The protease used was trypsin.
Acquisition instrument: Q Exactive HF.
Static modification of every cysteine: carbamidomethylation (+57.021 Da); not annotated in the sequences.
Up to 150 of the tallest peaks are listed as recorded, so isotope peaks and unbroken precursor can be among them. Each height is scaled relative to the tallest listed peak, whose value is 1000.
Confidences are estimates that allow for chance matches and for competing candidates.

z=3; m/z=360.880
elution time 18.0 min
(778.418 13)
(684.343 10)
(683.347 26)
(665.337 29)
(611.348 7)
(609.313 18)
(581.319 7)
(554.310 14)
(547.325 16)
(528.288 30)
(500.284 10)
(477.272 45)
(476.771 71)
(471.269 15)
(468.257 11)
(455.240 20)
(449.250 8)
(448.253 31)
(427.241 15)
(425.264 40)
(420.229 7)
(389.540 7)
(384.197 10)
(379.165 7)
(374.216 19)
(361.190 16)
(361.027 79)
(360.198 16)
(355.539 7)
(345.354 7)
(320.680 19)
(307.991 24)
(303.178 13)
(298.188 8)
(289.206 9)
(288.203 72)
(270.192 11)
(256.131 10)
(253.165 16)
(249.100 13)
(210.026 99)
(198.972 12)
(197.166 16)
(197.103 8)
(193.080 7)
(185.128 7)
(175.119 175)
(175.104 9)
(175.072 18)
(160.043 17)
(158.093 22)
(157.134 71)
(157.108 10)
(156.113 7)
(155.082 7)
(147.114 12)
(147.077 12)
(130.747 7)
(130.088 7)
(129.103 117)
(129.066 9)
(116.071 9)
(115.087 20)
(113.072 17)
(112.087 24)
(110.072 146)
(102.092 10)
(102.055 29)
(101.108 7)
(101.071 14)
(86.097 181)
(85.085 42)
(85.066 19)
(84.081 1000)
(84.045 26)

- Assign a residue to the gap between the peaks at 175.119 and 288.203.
  Measured gap 113.084 versus residue mass 113.084: a match to leucine or isoleucine (L/I).

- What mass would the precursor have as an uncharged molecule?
  Result 1079.618 Da; calc: (m/z − 1.00728) × 3.

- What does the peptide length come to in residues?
  It contains 8 residues.

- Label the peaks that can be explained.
  84.081 -> imm. K-17, 86.097 -> imm. L/I, 175.119 -> y(1), 110.072 -> imm. H, 288.203 -> y(2), 476.771 -> y(7)^2+, 477.272 -> y(7)^2+ isotope, 85.085 -> imm. K-17 isotope, 425.264 -> y(3), 665.337 -> y(5)-18, 102.055 -> imm. E, 84.045 -> imm. E-18, 683.347 -> y(5), 112.087 -> imm. R-17, 158.093 -> y(1)-17, 554.310 -> y(4), 468.257 -> y(7)-17^2+, 270.192 -> y(2)-18, 157.108 -> y(1)-18, 289.206 -> y(2) isotope, 101.108 -> a(1), 420.229 -> y(6)^2+

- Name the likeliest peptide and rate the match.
  KLREEHIR (firm, 99%)